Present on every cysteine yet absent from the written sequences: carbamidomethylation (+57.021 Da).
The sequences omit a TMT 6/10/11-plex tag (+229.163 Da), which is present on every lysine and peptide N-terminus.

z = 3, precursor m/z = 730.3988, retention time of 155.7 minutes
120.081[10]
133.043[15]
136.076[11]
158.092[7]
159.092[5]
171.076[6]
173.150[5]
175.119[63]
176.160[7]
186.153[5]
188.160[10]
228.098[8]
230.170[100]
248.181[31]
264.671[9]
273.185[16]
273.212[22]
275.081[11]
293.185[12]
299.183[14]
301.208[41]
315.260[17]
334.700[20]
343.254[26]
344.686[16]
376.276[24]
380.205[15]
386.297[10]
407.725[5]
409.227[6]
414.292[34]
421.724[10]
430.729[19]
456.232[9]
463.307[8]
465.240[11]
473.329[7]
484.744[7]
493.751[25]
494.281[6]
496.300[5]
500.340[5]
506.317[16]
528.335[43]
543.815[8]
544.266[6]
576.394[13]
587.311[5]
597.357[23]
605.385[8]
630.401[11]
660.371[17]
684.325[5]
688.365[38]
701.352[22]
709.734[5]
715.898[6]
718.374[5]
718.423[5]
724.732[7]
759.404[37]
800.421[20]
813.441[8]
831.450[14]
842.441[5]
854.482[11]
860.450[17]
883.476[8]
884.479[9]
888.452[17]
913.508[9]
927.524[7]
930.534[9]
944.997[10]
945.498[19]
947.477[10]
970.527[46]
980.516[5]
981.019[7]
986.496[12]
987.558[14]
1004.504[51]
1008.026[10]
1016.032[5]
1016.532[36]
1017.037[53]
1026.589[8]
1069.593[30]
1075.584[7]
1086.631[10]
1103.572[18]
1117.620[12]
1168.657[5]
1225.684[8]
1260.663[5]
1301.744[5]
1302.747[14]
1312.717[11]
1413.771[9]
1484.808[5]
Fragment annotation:
y_1 +R	175.119
y_5	718.374
y_6^2+ +V	409.227
y_7 +L	930.534
y_8 +G	987.558
y_8^2+	494.281
y_9 +V	1086.631
y_9^2+	543.815
y_13^2+	715.898
y_16^2+ +NCA	888.452
y_17^2+ +I	944.997
b_1 +A	301.208
b_2 +I	414.292
b_3 +N	528.335
b_4 +C	688.365
b_5 +A	759.404
b_6 +T	860.450
b_7 +S	947.477
b_8 +G	1004.504
b_9 +V	1103.572
y_1-NH3	158.092
y_4-NH3	587.311
y_5-NH3	701.352
y_6-NH3	800.421
y_7-NH3	913.508
y_8-NH3	970.527
y_9-NH3	1069.593
y_10-NH3	1168.657
y_11-NH3	1225.684
y_12-NH3	1312.717
y_13-NH3	1413.771
y_14-NH3	1484.808
b_6-H2O	842.441
b_8-H2O	986.496
a_1	273.212
a_2	386.297
a_3	500.340
a_4	660.371
a_9	1075.584
parent-NH3^3+	724.732
int NC	275.081
int NCLR	544.266
imm(C(cam))	133.043
whole tag	230.170
y_17^2+ isotope	945.498
Leading candidate: AINCATSGVVGLVNCLRR
Conf.: secure
Runners-up: none found
Modified residues: only the fixed ones
Explained intensity: 56%
Bond coverage: 14 of 17
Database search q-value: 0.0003
Organism: Homo sapiens
Observed mass: 2188.175 Da
Order not fixed by the main ion series: N14-R17
Probable co-eluting peptide: LYVYDLSK, charge 2, m/z 729.93; its peaks: y_1 376.276, y_2 463.307, b_2 506.317, y_3 576.394, b_3 605.385, y_5 854.482, b_5 883.476

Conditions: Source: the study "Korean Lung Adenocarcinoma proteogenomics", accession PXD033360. Taxon: Homo sapiens. Sample details: material: lung tissue; clinical group: never-smoker lung adenocarcinoma without EGFR or ALK alteration; extract: tryptic peptides, high-pH reversed-phase fraction, global proteome; fraction: 20. The digestion used trypsin. Fragmentation by HCD; spectra measured on Q Exactive.